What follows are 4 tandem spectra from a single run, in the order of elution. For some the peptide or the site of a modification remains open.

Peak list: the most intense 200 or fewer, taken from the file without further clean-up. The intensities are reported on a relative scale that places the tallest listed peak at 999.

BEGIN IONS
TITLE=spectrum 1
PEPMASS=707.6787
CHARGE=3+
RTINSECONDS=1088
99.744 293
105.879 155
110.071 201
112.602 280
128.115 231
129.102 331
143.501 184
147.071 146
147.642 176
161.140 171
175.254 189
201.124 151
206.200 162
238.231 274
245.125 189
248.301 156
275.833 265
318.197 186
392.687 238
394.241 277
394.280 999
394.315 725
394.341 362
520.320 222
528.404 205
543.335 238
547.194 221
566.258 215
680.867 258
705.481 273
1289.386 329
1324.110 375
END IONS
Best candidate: no peptide assigned

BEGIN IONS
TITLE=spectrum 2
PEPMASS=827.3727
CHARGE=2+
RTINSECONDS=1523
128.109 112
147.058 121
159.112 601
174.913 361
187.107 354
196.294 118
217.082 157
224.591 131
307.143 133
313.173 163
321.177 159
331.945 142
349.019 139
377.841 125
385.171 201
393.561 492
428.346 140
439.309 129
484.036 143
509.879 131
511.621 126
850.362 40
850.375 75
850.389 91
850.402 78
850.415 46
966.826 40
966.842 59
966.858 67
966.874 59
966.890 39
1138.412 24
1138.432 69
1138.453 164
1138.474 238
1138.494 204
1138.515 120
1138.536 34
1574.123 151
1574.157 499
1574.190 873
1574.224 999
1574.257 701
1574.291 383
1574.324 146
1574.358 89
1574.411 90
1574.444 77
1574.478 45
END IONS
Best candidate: SVSEIC[Carbamidomethyl]QSQNEASSK (probable, 90%)
Explained intensity: 17%
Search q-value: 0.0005
From protein: Putative talin (A0A3Q0KS78)
Protein positions: 1836-1850
Taxon: Schistosoma mansoni
Fragment matches:
mz,ion
159.112,a(2)
187.107,b(2)
1138.474,y(10)
385.171,b(4)-H2O
321.177,y(3)
850.389,y(8)

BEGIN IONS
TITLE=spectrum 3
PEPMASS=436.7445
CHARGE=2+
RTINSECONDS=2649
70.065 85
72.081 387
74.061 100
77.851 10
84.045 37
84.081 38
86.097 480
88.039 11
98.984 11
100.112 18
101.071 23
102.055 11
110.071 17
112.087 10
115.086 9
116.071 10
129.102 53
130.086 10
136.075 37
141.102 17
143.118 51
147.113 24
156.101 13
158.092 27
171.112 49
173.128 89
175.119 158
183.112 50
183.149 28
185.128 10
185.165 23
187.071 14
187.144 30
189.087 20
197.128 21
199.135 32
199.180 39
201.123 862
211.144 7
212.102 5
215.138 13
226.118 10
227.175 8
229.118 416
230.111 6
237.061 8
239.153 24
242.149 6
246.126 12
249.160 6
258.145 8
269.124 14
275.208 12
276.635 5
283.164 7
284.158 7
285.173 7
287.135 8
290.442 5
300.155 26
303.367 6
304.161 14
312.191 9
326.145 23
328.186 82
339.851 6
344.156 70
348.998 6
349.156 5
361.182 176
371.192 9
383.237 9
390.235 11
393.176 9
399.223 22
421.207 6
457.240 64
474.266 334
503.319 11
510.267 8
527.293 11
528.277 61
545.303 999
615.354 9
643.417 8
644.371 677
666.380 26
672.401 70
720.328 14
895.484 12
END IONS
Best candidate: DLVALGER (confident, 99%)
Explained intensity: 81%
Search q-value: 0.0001
From protein: Spectrin alpha chain (A0A5K4F8H0)
Protein positions: 1228-1235
Taxon: Schistosoma mansoni
Fragment matches:
mz,ion
545.303,y(5)
201.123,a(2)
644.371,y(6)
86.097,immonium L/I
229.118,b(2)
72.081,immonium V
474.266,y(4)
361.182,y(3)
175.119,y(1)
328.186,b(3)
344.156,y(3)-NH3
457.240,y(4)-NH3
528.277,y(5)-NH3
143.118,internal VA-CO
171.112,internal VA
84.045,immonium E-H2O
158.092,y(1)-NH3
300.155,internal LGE
399.223,b(4)
187.071,internal GE
304.161,y(2)
102.055,immonium E
88.039,a(1)
527.293,y(5)-H2O
112.087,immonium R-NH3
185.128,internal AL
371.192,internal ALGE
287.135,y(2)-NH3
242.149,internal ALG
Probable second peptide in the scan: TSLITQYIDKK (3+, m/z 437.25): y(1) 147.113, b(2) 189.087, y(2) 275.208, y(3) 390.235, y(4) 503.319, y(5) 666.380, y(7) 895.484

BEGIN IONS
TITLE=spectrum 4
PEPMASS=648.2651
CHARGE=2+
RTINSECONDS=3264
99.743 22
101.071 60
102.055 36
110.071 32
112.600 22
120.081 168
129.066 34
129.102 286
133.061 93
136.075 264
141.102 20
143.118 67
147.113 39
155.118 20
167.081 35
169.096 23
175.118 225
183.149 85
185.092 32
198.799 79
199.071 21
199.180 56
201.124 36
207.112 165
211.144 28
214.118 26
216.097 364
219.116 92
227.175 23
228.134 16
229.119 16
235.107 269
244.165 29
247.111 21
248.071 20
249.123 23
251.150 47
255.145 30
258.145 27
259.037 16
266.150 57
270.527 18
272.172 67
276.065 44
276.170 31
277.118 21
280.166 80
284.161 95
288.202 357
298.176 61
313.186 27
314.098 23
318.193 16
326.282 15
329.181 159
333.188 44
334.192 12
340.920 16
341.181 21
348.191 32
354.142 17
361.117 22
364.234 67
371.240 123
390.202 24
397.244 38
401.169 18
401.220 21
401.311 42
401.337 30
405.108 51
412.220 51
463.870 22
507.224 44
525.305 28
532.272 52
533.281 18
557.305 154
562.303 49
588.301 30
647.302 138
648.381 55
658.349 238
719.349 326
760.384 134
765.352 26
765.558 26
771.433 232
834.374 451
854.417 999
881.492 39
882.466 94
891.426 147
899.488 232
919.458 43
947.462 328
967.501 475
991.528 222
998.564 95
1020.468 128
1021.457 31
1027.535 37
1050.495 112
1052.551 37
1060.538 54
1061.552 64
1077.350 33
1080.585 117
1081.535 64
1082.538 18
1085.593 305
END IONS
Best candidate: DC[Carbamidomethyl]EMIDELDR (probable, 90%)
Explained intensity: 8%
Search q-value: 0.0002
Fragment matches:
mz,ion
175.118,y(1)
891.426,y(7)
760.384,y(6)
1020.468,y(8)
532.272,y(4)
405.108,b(3)
276.065,b(2)
102.055,immonium E
248.071,a(2)
533.281,y(4)+i
Probable second peptide in the scan: LPSVQLTGPDLR (2+, m/z 648.37): b(2) 211.144, y(2) 288.202, b(3) 298.176, b(4) 397.244, b(5) 525.305, y(5) 557.305, y(6) 658.349, y(7) 771.433, y(9) 998.564, y(10) 1085.593

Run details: Source organism: Schistosoma mansoni. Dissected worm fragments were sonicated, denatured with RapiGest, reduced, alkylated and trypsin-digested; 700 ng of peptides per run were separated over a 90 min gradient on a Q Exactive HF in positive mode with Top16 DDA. The sample: material: esophageal fragment of adult worm; time: adult, 45 days after mouse infection. The digesting enzyme was trypsin. Instrument | Q Exactive HF.